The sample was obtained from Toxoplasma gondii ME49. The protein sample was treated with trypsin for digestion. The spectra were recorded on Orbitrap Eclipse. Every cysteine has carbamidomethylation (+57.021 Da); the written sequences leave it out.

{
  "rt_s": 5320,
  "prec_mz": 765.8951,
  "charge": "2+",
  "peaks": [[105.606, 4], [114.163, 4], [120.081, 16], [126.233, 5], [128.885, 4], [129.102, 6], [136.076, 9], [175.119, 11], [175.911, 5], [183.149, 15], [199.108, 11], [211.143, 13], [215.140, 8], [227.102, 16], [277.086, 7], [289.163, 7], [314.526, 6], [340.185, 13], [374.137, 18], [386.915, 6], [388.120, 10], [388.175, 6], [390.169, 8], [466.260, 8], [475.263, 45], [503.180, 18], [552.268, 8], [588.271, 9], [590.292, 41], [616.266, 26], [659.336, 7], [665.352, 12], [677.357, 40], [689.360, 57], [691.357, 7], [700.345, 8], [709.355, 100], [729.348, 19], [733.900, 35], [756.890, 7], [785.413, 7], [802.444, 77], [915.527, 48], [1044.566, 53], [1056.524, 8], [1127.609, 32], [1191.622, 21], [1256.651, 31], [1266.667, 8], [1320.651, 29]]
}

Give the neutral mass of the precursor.
The expression (m/z − 1.00728) × 2 evaluates to 1529.776 Da.

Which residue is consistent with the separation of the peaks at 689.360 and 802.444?
The spacing comes out at 113.084. That corresponds to leucine or isoleucine (L/I), residue mass 113.084.

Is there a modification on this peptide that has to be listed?
Yes, the following: oxidation on M4.

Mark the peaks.
y1 at 175.119 | y2 at 289.163 | y4 at 475.263 | y5 at 590.292 | y6 at 689.360 | y7 at 802.444 | y8 at 915.527 | y9 at 1044.566 | y11 at 1320.651 | y12^2 at 709.355 | b2 at 211.143 | b3 at 340.185 | b5 at 616.266 | b6 at 729.348 | b9 at 1056.524 | y7-17 at 785.413 | y10-64 at 1127.609 | y11-64 at 1256.651 | y12-64^2 at 677.357 | y12-18^2 at 700.345 | b5-64 at 552.268 | b6-64 at 665.352 | a2 at 183.149 | a5 at 588.271 | p-64^2 at 733.900 | p-18^2 at 756.890 | int(PE-28) at 199.108 | int(PE) at 227.102 | int(EM[+15.9949]) at 277.086 | int(PEM[+15.9949]) at 374.137 | int(M[+15.9949]EL) at 390.169 | int(PEM[+15.9949]E) at 503.180

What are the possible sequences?
LPEM[+15.9949]ELLVDSVNR (confidence 0.99)

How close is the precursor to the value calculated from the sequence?
The m/z calculates to 765.8952, so the error is -0.2 ppm.

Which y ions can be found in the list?
y1, y2, y4, y5, y6, y7, y8, y9, y11 and y12.

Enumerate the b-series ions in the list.
b2, b3, b5, b6 and b9.